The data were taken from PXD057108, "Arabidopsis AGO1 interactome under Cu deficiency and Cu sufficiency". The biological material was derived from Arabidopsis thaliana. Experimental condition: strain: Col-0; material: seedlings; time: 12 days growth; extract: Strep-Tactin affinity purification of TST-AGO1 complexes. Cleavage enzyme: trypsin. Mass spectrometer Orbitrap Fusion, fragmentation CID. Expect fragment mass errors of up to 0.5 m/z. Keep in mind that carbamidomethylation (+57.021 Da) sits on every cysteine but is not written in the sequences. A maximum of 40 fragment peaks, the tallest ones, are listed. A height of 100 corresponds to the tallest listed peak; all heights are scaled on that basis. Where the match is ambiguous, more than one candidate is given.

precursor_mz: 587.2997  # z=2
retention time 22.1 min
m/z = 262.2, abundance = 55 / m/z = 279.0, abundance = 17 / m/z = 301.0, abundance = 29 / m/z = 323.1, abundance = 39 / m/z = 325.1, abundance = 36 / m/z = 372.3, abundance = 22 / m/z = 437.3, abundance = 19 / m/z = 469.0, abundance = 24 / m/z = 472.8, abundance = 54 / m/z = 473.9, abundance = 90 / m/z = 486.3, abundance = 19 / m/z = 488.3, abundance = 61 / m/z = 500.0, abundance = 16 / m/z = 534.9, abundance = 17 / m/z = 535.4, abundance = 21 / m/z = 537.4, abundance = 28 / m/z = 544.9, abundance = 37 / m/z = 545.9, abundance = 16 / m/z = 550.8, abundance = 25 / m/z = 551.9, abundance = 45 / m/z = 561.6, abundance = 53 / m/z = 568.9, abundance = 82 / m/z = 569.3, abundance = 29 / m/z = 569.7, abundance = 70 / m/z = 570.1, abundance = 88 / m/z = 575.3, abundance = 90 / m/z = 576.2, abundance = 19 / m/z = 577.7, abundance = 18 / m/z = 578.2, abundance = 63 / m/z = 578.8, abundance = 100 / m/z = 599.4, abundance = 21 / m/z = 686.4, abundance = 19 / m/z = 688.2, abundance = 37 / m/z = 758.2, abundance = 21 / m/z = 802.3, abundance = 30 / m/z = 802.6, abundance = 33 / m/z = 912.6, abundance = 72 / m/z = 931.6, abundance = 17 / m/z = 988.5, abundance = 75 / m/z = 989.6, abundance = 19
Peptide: GKGENLSPESR
Match probability: 99%
PTMs: none; Error: +5.3 ppm; Measured neutral mass: 1172.585 Da
Fragment assignments:
m/z = 262.2, abundance = 55, label = y(2) / m/z = 279.0, abundance = 17, label = ? / m/z = 301.0, abundance = 29, label = ? / m/z = 323.1, abundance = 39, label = ? / m/z = 325.1, abundance = 36, label = ? / m/z = 372.3, abundance = 22, label = b(4) / m/z = 437.3, abundance = 19, label = ? / m/z = 469.0, abundance = 24, label = ? / m/z = 472.8, abundance = 54, label = ? / m/z = 473.9, abundance = 90, label = ? / m/z = 486.3, abundance = 19, label = b(5) / m/z = 488.3, abundance = 61, label = y(4) / m/z = 500.0, abundance = 16, label = ? / m/z = 534.9, abundance = 17, label = ? / m/z = 535.4, abundance = 21, label = ? / m/z = 537.4, abundance = 28, label = ? / m/z = 544.9, abundance = 37, label = ? / m/z = 545.9, abundance = 16, label = ? / m/z = 550.8, abundance = 25, label = ? / m/z = 551.9, abundance = 45, label = ? / m/z = 561.6, abundance = 53, label = ? / m/z = 568.9, abundance = 82, label = ? / m/z = 569.3, abundance = 29, label = ? / m/z = 569.7, abundance = 70, label = ? / m/z = 570.1, abundance = 88, label = ? / m/z = 575.3, abundance = 90, label = y(5) / m/z = 576.2, abundance = 19, label = y(5) M+1 / m/z = 577.7, abundance = 18, label = ? / m/z = 578.2, abundance = 63, label = precursor-H2O(2+) / m/z = 578.8, abundance = 100, label = ? / m/z = 599.4, abundance = 21, label = b(6) / m/z = 686.4, abundance = 19, label = b(7) / m/z = 688.2, abundance = 37, label = y(6) / m/z = 758.2, abundance = 21, label = ? / m/z = 802.3, abundance = 30, label = ? / m/z = 802.6, abundance = 33, label = y(7) / m/z = 912.6, abundance = 72, label = b(9) / m/z = 931.6, abundance = 17, label = y(8) / m/z = 988.5, abundance = 75, label = y(9) / m/z = 989.6, abundance = 19, label = y(9) M+1